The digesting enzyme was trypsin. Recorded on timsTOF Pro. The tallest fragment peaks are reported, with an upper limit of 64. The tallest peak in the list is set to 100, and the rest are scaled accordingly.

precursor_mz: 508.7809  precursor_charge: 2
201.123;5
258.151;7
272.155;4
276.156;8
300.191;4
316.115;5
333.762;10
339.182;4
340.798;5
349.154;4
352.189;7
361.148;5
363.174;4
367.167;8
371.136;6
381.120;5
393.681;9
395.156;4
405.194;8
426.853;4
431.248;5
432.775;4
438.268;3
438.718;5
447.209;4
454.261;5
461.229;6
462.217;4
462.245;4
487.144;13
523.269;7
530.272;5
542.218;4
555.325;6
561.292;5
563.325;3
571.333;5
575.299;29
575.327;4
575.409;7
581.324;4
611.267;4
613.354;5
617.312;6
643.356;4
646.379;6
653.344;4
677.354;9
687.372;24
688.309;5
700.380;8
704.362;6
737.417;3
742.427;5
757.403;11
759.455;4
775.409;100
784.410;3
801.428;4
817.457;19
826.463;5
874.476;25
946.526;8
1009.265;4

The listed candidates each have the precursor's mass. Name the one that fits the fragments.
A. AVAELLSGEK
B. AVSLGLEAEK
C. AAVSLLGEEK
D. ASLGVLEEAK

C, i.e. AAVSLLGEEK. Per candidate, the matched b and y ions number 3 for A, 1 for B, 6 for C and 0 for D.

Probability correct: 0.99
Fragment annotation:
276.156 → y2
300.191 → int. VSL
405.194 → y3
462.217 → y4
575.299 → y5
757.403 → y7-H2O
775.409 → y7
874.476 → y8